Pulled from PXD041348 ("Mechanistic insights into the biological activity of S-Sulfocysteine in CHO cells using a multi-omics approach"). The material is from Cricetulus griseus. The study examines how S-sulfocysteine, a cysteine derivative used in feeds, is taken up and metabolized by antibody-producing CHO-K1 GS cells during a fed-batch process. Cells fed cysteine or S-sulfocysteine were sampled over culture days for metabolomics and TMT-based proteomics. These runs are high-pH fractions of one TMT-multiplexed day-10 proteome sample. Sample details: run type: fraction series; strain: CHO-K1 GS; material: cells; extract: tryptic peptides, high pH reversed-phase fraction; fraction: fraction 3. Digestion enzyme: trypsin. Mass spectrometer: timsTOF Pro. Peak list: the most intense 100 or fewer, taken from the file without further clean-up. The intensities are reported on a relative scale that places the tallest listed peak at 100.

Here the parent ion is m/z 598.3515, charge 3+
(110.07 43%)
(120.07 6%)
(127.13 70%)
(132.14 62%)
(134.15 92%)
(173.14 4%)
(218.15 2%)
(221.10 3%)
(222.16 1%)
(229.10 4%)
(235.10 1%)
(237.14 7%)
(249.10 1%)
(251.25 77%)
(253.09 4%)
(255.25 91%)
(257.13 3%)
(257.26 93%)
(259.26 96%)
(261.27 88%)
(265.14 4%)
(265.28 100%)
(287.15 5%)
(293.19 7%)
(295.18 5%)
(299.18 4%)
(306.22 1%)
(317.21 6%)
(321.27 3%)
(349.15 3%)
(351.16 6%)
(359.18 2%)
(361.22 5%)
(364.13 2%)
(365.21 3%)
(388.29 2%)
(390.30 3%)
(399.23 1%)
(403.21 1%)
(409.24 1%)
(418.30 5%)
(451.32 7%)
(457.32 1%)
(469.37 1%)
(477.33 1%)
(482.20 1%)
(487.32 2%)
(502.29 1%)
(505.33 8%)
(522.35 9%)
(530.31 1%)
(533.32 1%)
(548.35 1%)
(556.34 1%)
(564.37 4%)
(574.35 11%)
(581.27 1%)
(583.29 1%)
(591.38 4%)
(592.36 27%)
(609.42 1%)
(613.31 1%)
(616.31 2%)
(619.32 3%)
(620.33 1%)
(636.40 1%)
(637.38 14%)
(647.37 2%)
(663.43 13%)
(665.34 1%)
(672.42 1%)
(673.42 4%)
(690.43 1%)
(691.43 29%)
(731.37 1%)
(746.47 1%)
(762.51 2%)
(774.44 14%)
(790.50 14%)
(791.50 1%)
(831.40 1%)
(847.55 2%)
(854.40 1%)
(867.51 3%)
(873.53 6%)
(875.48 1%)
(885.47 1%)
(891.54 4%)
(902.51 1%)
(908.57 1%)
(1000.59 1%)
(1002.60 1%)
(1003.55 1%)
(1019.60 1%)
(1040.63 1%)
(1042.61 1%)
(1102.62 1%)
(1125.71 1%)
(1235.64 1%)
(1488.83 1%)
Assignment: [TMTpro]-LSSVVTQHDAK[TMTpro]
Confidence: very strong, 99%
Molecular formula: C66[13C]14H135N17[15N]4O24; Calculated mass: 1792.0340 Da; Bonds covered: 10 of 10; Neutral mass: 1792.033 Da; Residues the ladder does not order: none
Assigned peaks:
110.07  imm H
127.13  reporter
132.14  reporter
134.15  reporter
390.30  a1
418.30  b1
451.32  y1
477.33  a2
482.20  int(TQHD)
487.32  b2-H2O
505.33  b2
522.35  y2
564.37  a3
574.35  b3-H2O
592.36  b3
637.38  y3
663.43  a4
673.42  b4-H2O
691.43  b4
762.51  a5
774.44  y4
790.50  b5
791.50  b5 iso1
873.53  b6-H2O
885.47  y5-NH3
891.54  b6
902.51  y5
1003.55  y6
1019.60  b7
1102.62  y7